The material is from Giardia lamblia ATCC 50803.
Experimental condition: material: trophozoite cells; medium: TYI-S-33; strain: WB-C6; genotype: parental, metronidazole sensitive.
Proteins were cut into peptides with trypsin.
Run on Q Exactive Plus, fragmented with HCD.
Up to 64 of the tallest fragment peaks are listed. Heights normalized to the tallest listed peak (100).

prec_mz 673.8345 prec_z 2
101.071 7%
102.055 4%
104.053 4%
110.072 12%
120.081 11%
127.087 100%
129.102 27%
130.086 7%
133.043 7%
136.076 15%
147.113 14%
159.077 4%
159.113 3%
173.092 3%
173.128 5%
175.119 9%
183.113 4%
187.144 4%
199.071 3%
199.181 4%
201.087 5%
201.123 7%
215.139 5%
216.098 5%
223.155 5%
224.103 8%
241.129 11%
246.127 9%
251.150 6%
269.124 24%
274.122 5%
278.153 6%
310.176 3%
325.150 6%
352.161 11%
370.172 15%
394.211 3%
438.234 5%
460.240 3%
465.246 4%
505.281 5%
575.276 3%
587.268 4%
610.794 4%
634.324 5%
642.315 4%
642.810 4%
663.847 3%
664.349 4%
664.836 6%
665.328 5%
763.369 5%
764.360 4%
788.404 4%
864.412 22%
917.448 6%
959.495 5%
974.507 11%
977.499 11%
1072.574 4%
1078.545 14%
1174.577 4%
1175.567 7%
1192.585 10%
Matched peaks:
* 102.055 = imm E
* 104.053 = imm M
* 127.087 = a1
* 129.102 = y1-H2O
* 130.086 = y1-NH3
* 147.113 = y1
* 187.144 = internal-TI-CO
* 215.139 = internal-TI
* 216.098 = internal-NT
* 241.129 = a2
* 269.124 = b2
* 278.153 = y2
* 352.161 = b3-H2O
* 370.172 = b3
* 465.246 = b4-H2O
* 505.281 = y4
* 634.324 = y5
* 763.369 = y6
* 864.412 = y7
* 959.495 = y8-H2O
* 977.499 = y8
* 1078.545 = y9
* 1174.577 = y10-H2O
* 1175.567 = y10-NH3
* 1192.585 = y10
Candidate sequences:
#1 (cam)-PNTITEENLMK (80%)
Observed mass: 1345.654 Da